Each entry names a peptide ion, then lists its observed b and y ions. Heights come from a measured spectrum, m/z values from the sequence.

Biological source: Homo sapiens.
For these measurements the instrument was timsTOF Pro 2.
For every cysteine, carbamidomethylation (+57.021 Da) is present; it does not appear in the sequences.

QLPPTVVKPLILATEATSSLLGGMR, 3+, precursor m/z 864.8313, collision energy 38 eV
```
533.286[100%] y5
646.370[86%] y6
733.403[71%] y7
992.519[59%] y10
1176.172[29%] y23^2
```

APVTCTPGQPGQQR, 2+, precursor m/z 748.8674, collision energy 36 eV
```
369.213[27%] b4
431.236[28%] y3
488.258[23%] y4
529.244[15%] b5
585.310[15%] y5
630.292[39%] b6
713.369[45%] y6
770.390[16%] y7
867.443[100%] y8
912.424[26%] b9
968.491[16%] y9
1128.521[26%] y10
1229.569[20%] y11
```

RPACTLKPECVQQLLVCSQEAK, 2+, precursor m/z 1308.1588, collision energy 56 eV
```
347.193[90%] y3
475.251[58%] y4
562.283[70%] y5
699.361[34%] b6
722.314[94%] y6
821.382[100%] y7
827.456[98%] b7
934.466[21%] y8
1047.550[42%] y9
1568.767[43%] b13
1681.851[92%] b14
```

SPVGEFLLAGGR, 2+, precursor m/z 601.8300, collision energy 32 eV
```
289.162[77%] y3
341.182[52%] b4
360.199[96%] y4
470.225[52%] b5
473.283[37%] y5
586.367[46%] y6
617.293[59%] b6
730.377[100%] b7
733.436[85%] y7
862.478[38%] y8
919.500[83%] y9
1018.568[37%] y10
```

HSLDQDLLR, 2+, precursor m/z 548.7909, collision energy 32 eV
```
401.287[49%] y3
453.209[44%] b4
581.268[26%] b5
644.373[63%] y5
759.400[33%] y6
872.484[50%] y7
959.516[100%] y8
```

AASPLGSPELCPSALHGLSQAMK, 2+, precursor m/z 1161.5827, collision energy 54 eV
```
349.190[62%] y3
440.250[64%] b5
584.304[46%] b7
734.387[60%] y7
810.399[77%] b9
871.445[54%] y8
923.483[80%] b10
984.530[100%] y9
1083.514[49%] b11
1239.651[38%] y12
1399.682[47%] y13
```

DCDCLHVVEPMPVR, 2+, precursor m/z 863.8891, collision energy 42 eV
```
276.065[46%] b2
371.240[30%] y3
391.092[39%] b3
551.122[25%] b4
599.333[63%] y5
664.207[38%] b5
728.376[26%] y6
801.265[17%] b6
827.444[22%] y7
900.334[20%] b7
926.513[100%] y8
999.402[39%] b8
1063.572[78%] y9
1128.445[26%] b9
1356.538[27%] b11
```